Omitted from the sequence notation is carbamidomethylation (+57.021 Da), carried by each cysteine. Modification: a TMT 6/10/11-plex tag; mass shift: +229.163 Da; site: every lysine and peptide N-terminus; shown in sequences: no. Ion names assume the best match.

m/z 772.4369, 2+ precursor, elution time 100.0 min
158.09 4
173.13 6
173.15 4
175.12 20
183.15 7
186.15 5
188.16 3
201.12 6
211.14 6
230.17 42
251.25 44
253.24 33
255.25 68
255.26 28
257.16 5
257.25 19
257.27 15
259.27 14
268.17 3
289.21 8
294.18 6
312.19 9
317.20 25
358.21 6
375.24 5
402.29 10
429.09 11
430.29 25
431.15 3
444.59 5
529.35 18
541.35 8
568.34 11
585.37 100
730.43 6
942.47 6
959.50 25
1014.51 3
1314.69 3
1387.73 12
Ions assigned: 158.09: y1-NH3 | 173.13: TV-CO internal | 175.12: y1 | 183.15: PL-CO internal | 201.12: TV internal | 211.14: PL internal | 230.17: tag ion | 257.16: y2-NH3 | 289.21: a1 | 294.18: PLT-H2O internal | 312.19: PLT internal | 317.20: b1 | 358.21: y3-NH3 | 375.24: y3 | 402.29: a2 | 430.29: b2 | 431.15: SNND internal | 529.35: b3 | 568.34: y5-NH3 | 585.37: y5 | 730.43: b5 | 942.47: b7-NH3 | 959.50: b7
Peptide: SLVSNNDPLTVR (0.99)
Modifications: only the fixed ones
Error: +1.5 ppm
Share of listed intensity explained: 56%
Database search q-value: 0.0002
Observed mass: 1542.859 Da
Order not fixed by the main ion series: S4-N5, N6-D7, P8-L9, T10-V11

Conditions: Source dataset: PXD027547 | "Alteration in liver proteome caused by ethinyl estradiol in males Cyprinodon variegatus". The sample comes from Cyprinodon variegatus. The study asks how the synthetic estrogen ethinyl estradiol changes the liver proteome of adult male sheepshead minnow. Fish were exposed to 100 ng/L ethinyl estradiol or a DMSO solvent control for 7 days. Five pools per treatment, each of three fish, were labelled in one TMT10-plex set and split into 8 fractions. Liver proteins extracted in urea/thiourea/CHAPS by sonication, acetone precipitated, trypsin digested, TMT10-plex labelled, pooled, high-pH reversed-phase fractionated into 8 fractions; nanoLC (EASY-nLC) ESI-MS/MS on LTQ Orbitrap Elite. Sample conditions: run type: fraction series; material: liver; sex: male; TMT mix: 5 ethinyl estradiol 100 ng/L pools and 5 solvent control (DMSO) pools; time: 7 days exposure. enzyme=trypsin. Instrument = LTQ Orbitrap Elite.